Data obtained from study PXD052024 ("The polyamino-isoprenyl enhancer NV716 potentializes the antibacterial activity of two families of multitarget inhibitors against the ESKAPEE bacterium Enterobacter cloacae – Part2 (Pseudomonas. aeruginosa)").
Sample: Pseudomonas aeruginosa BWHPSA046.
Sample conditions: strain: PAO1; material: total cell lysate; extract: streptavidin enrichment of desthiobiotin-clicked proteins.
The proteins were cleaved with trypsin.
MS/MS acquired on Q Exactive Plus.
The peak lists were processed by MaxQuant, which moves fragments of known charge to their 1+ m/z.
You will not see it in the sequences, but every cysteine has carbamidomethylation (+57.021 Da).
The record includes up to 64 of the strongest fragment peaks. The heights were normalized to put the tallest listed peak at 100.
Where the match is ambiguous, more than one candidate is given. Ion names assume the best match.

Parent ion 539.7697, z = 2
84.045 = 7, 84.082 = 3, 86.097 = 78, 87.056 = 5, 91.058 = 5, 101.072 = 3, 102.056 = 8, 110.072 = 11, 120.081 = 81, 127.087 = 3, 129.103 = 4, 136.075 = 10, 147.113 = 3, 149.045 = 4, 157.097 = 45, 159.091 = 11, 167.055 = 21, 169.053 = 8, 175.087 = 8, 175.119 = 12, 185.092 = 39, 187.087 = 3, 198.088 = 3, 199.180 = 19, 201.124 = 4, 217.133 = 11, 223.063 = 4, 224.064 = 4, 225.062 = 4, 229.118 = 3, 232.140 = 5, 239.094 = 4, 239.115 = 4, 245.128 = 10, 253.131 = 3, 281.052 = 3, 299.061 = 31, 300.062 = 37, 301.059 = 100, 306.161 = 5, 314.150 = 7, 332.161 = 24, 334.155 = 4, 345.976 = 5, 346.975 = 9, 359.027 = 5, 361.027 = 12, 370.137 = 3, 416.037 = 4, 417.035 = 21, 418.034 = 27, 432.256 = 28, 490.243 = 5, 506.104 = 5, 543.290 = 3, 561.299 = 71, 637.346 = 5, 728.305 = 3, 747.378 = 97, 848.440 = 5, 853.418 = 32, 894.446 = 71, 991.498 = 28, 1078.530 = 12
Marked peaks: 175.119 -> y1 +R, 232.140 -> y2 +G, 432.256 -> y4 +SL, 561.299 -> y5 +E, 747.378 -> y6 +W, 894.446 -> y7 +F, 991.498 -> y8 +P, 185.092 -> b2 +SP, 332.161 -> b3 +F, 543.290 -> y5-H2O, 314.150 -> b3-H2O, 157.097 -> a2, 1078.530 -> prec, 201.124 -> internal-SL, 217.133 -> internal-PF-CO, 245.128 -> internal-PF, 306.161 -> internal-FW-CO, 334.155 -> internal-FW, 84.045 -> imm E-H2O, 86.097 -> imm L/I, 102.056 -> imm E, 120.081 -> imm F, 159.091 -> imm W
Likeliest peptide: SPFWESLGR (99%)
Modifications: none | Elemental formula: C50H71N13O14 | Calculated mass: 1077.5243 Da | Error: +0.5 ppm | Bonds covered: 7 of 8 | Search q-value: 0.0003 | Source protein: Arginine N-succinyltransferase subunit beta (aruG, P80358) | Organism: Pseudomonas aeruginosa | Precursor neutral mass: 1077.525 Da | Order not fixed by the main ion series: S6-L7